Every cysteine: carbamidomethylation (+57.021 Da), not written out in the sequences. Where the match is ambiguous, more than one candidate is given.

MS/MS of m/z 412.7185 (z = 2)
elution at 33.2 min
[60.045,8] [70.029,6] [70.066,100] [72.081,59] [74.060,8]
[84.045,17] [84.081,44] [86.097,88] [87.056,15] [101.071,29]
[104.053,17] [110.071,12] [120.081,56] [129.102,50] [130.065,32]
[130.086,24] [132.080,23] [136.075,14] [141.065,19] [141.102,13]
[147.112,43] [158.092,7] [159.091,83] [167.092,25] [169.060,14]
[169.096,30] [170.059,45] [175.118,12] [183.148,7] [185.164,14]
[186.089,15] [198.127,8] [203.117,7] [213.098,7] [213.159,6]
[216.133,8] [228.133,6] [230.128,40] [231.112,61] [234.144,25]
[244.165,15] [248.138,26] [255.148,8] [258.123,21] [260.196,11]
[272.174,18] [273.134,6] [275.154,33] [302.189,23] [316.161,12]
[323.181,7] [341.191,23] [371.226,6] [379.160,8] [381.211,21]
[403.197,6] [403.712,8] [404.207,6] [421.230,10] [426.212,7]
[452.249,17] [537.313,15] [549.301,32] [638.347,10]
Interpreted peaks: y1 +K = 147.11, y2 +S = 234.14, y3 +F = 381.21, y4 +A = 452.25, y5 +P = 549.30, y5²⁺ = 275.15, y1-H2O = 129.10, y1-NH3 = 130.09, y2-H2O = 216.13, b2-H2O = 258.12, b4-H2O = 426.21, a1 = 101.07, a2 = 248.14, precursor-H2O²⁺ = 403.71, precursor-NH3²⁺ = 404.21, internal PAFS = 403.20, immonium S = 60.05, immonium P = 70.07, immonium Q-NH3 = 84.05, immonium K-NH3 = 84.08, immonium F = 120.08
Sequence: QFPAFSK
Certainty: almost certain, 99%
Modifications: none; Elemental formula: C40H57N9O10; Intensity explained: 40%; Bonds covered: 5 of 6; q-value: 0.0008; From protein: Early light induced protein (LHL1, B7FNY6); Position in protein: 53-59; Measured neutral mass: 823.422 Da

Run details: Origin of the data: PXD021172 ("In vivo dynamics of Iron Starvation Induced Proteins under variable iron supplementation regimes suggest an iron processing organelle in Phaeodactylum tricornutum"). This sample is of Phaeodactylum tricornutum origin. Conditions of this sample: material: cells. Protease used: trypsin. The spectra were recorded on Q Exactive Plus.